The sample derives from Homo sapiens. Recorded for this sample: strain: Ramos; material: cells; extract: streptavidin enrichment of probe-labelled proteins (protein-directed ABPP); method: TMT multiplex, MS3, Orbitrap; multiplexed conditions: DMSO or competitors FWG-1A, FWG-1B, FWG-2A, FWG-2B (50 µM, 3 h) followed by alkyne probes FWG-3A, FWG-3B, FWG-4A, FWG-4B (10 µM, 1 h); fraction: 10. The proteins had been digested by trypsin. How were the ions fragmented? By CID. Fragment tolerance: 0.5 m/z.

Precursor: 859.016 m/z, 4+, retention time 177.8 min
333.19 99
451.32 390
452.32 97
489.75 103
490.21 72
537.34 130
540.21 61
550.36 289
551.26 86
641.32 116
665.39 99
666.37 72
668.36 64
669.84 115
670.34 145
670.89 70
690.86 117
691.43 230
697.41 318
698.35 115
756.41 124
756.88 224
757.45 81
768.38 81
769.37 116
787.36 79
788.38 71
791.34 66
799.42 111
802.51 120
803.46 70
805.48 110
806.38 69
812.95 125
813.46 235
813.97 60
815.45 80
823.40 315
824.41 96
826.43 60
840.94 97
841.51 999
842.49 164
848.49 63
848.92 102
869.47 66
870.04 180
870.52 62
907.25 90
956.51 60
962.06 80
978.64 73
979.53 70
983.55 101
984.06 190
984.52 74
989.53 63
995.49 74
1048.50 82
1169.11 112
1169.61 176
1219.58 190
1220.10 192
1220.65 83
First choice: [TMTpro]-VVLSVPAEVTVILLDIEGTTTPIAFVK[TMTpro] (probable, 90%)
Molecular formula: C148[13C]14H272N30[15N]4O45
Share of listed intensity explained: 31%
Protein match: Enolase-phosphatase E1 (ENOPH1, Q9UHY7)
Location: 2-28
Taxon: Homo sapiens
Order not shown by the fragments: V1-V5, P6-L13, D15-I16, G18-T21, P22-I23
Peak labels:
333.19 99 unassigned
451.32 390 y1
452.32 97 y1 13C
489.75 103 y6^2+
490.21 72 unassigned
537.34 130 unassigned
540.21 61 unassigned
550.36 289 y2
551.26 86 y2 13C
641.32 116 unassigned
665.39 99 unassigned
666.37 72 unassigned
668.36 64 unassigned
669.84 115 y10^2+
670.34 145 unassigned
670.89 70 unassigned
690.86 117 unassigned
691.43 230 unassigned
697.41 318 y3
698.35 115 y3 13C
756.41 124 unassigned
756.88 224 unassigned
757.45 81 unassigned
768.38 81 y4
769.37 116 unassigned
787.36 79 unassigned
788.38 71 unassigned
791.34 66 unassigned
799.42 111 unassigned
802.51 120 b5
803.46 70 b5 13C
805.48 110 unassigned
806.38 69 unassigned
812.95 125 unassigned
813.46 235 b13^2+
813.97 60 unassigned
815.45 80 unassigned
823.40 315 unassigned
824.41 96 unassigned
826.43 60 unassigned
840.94 97 unassigned
841.51 999 unassigned
842.49 164 unassigned
848.49 63 unassigned
848.92 102 y13^2+
869.47 66 unassigned
870.04 180 b14^2+
870.52 62 unassigned
907.25 90 unassigned
956.51 60 unassigned
962.06 80 unassigned
978.64 73 y6
979.53 70 unassigned
983.55 101 unassigned
984.06 190 b16^2+
984.52 74 unassigned
989.53 63 unassigned
995.49 74 unassigned
1048.50 82 b17^2+
1169.11 112 unassigned
1169.61 176 unassigned
1219.58 190 unassigned
1220.10 192 unassigned
1220.65 83 unassigned